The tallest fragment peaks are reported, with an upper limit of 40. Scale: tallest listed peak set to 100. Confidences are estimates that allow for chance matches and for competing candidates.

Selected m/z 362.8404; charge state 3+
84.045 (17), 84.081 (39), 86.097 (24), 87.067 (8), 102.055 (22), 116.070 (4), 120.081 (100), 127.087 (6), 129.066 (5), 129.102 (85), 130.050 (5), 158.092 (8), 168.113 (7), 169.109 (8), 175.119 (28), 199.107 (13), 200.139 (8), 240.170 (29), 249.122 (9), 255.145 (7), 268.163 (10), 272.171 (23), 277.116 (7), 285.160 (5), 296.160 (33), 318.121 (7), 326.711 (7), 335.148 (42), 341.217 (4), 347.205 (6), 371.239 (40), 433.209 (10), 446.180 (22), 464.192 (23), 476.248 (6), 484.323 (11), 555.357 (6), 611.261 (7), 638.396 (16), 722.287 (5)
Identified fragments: imm E-H2O = 84.045 | imm K-NH3 = 84.081 | imm E = 102.055 | imm F = 120.081 | y1-NH3 = 158.092 | y1 = 175.119 | b2 = 200.139 | y2-NH3 = 318.121 | y2 = 335.148 | b3 = 347.205 | y3-H2O = 446.180 | y3 = 464.192 | b4 = 476.248 | y4 = 611.261 | y5-H2O = 722.287
Top candidate: AKFEFEC[Carbamidomethyl]R
Match confidence: confident, 98%
Mods: carbamidomethylation on C7; Formula: C48H71N13O14S; Theoretical neutral mass: 1085.4964 Da; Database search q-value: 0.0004; Organism: Homo sapiens; Stretches of unproven order: A1-K2

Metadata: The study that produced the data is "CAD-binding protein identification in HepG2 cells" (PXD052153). The sample derives from Homo sapiens. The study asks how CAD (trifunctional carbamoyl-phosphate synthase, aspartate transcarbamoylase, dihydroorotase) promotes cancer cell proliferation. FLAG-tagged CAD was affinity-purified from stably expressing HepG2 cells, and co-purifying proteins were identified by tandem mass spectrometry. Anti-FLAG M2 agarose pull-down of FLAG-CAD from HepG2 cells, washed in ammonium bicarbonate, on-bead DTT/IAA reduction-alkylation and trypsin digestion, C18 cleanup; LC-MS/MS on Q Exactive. Experimental condition: strain: HepG2; material: cell lysate; genotype: stable expression of FLAG-tagged CAD; treatment: pull-down with bait FLAG-CAD; extract: anti-FLAG M2 affinity purification, on-bead tryptic digest. The sample was digested using trypsin. The spectra come from Q Exactive, and fragmentation was by HCD.